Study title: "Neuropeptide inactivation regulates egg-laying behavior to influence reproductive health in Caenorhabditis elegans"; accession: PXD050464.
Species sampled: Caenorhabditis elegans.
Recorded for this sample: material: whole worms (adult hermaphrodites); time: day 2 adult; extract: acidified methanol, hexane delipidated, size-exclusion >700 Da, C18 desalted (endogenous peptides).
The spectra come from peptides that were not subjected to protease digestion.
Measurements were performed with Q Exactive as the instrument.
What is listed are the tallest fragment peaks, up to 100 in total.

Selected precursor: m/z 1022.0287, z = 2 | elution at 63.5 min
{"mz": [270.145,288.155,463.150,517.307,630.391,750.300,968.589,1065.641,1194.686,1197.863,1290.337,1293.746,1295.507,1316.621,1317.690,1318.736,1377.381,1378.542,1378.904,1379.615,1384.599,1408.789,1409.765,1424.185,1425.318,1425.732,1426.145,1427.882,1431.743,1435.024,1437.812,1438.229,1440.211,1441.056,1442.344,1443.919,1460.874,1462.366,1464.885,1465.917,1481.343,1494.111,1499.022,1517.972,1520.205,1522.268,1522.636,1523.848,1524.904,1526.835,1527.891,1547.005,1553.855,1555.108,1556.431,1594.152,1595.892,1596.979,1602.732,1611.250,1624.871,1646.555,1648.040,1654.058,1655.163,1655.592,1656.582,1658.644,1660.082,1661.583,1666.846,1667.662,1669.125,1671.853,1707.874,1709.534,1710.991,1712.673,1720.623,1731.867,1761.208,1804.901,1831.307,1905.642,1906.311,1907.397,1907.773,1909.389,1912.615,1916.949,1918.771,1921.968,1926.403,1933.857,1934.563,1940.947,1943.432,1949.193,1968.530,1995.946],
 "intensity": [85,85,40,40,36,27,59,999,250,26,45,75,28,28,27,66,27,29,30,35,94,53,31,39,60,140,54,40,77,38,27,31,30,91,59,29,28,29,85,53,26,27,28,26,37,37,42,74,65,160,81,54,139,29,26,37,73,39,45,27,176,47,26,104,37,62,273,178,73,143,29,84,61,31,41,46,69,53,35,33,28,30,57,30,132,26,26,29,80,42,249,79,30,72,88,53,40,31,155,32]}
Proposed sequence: SSIMTDDVEPPQLLTRQL (confidence 0.99)
Mods: none; Molecular formula: C87H147N23O31S; Calculated mass: 2042.0354 Da; Precursor mass error: +3.6 ppm; Matched intensity: 27%; Cleavages seen: 9 of 17; Order not shown by the fragments: S1-I3, T5-D6, P11-L13, T15-L18
Labelled peaks: 517.307 [y4]; 630.391 [y5]; 968.589 [y8]; 1065.641 [y9]; 1194.686 [y10]; 1293.746 [y11]; 1408.789 [y12]; 1624.871 [y14]; 288.155 [b3]; 750.300 [b7]; 270.145 [b3-H2O]; 463.150 [int MTDD]